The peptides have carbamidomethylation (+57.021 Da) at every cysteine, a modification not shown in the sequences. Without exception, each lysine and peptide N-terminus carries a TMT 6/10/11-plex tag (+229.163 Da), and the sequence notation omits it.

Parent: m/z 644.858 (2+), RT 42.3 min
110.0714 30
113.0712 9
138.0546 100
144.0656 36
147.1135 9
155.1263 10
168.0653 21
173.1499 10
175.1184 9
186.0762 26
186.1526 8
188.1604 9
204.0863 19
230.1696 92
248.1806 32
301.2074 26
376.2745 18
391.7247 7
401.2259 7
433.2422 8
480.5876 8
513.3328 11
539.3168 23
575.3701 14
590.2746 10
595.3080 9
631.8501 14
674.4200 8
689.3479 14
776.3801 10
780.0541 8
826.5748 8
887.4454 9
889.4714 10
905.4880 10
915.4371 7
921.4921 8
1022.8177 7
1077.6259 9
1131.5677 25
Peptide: ACEVSHK - 98%
Calculated mass: 1287.7011 Da
Share of listed intensity explained: 31%
Backbone bonds with an ion: 5 of 6
Cleavage: one end was not made by the enzyme
Stretches of unproven order: C2-E3
Assignments: 110.0714 -> immonium H, 230.1696 -> tag ion, 301.2074 -> b1, 376.2745 -> y1, 433.2422 -> a2, 513.3328 -> y2, 590.2746 -> b3, 689.3479 -> b4, 776.3801 -> b5

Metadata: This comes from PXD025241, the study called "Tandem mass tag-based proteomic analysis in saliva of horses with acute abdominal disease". In terms of species, the sample is from Equus caballus. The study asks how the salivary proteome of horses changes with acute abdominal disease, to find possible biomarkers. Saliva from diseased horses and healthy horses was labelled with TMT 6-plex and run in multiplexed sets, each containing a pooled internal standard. Sample conditions: material: saliva; mixed conditions: acute abdominal disease and healthy horses with pooled internal standard. The proteins underwent trypsin digestion. MS used: Q Exactive Plus.